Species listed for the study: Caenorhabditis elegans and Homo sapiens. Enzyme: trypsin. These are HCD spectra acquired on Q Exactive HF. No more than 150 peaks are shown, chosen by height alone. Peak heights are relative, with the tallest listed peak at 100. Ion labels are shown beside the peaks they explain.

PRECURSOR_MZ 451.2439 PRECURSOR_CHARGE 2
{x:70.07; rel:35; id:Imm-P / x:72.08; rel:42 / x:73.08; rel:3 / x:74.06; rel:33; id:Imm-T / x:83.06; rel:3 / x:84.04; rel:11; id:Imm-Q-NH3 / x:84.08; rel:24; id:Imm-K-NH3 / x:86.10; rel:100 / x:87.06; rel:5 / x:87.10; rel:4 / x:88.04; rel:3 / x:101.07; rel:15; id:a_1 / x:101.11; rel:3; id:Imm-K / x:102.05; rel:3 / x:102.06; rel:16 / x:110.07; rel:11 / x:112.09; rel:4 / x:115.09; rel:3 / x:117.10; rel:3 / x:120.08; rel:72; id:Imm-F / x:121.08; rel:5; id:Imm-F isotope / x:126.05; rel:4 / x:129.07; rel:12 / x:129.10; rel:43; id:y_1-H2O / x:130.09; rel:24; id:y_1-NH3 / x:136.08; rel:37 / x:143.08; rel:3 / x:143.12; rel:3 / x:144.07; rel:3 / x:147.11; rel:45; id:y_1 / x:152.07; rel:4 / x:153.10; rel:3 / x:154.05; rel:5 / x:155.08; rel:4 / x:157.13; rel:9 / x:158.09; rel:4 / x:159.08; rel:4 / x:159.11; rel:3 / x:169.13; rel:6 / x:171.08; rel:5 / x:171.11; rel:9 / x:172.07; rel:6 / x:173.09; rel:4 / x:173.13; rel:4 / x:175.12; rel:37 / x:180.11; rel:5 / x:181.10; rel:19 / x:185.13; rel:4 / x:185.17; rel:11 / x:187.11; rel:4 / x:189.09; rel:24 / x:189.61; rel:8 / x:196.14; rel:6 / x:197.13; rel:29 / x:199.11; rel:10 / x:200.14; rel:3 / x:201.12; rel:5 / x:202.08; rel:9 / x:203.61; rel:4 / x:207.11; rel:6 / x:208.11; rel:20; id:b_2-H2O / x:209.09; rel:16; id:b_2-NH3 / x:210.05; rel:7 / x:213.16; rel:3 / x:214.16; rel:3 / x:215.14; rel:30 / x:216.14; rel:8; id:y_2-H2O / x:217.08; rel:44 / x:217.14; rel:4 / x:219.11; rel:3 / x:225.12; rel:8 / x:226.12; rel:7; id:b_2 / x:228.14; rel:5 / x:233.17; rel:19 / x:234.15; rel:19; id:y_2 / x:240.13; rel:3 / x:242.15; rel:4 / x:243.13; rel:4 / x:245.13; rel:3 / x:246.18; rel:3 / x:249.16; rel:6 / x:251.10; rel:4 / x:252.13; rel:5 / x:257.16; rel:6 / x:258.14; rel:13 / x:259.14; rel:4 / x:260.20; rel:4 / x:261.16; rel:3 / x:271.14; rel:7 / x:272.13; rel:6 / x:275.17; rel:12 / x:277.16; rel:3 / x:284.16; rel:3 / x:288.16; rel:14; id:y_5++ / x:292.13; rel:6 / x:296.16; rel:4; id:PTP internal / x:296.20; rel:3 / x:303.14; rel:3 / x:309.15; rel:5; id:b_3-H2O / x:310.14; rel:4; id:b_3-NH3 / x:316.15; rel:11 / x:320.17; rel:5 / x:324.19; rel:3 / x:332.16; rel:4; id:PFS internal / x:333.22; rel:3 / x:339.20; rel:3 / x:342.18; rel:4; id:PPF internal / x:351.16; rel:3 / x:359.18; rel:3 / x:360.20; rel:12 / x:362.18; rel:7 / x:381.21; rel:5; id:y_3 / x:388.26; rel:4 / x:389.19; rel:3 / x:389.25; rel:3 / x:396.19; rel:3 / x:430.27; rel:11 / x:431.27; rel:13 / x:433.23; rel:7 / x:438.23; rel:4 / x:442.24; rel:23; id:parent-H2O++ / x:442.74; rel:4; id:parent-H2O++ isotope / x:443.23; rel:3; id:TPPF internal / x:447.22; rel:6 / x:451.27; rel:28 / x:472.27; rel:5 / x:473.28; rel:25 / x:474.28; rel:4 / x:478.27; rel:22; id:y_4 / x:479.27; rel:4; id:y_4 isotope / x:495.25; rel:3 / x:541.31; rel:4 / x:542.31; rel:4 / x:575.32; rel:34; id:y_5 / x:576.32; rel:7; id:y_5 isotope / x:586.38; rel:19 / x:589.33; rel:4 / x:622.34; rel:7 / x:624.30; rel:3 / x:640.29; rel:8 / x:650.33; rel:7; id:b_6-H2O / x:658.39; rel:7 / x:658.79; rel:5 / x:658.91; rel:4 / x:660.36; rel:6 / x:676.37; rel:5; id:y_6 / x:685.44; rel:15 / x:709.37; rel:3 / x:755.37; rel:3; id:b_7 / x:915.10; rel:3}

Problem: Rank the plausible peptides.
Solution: {"QPTPPFSK": "99%"}

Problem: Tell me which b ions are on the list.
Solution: b2 and b7.

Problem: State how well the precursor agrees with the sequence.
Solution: The calculated m/z comes out at 451.2425, for an error of +3.0 ppm.